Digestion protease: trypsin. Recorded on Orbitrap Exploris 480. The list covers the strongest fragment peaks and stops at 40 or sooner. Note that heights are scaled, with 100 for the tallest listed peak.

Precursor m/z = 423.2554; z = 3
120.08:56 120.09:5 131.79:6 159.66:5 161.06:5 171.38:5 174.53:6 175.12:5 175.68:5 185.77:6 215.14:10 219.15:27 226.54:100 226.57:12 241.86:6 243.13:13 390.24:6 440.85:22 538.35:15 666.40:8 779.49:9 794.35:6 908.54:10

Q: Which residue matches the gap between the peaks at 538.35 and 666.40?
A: Measured gap 128.05 versus residue mass 128.06: a match to glutamine (Q).

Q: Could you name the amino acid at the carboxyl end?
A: Arginine, symbol R.

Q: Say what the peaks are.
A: {"175.12": "y1", "538.35": "y4", "666.40": "y5", "779.49": "y6", "390.24": "y6^2", "908.54": "y7", "219.15": "a2", "120.08": "immonium F"}

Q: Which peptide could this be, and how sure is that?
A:
1) FVLELQHLLR | 0.99

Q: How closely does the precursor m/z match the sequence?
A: Computed m/z 423.2556, giving -0.4 ppm error.

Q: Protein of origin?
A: methylmalonate-semialdehyde dehydrogenase (CoA acylating) (DAEQUDRAFT_722405, A0A165T178, Daedalea quercina), residues 118 to 127; it is shared, with other genes numbering 1.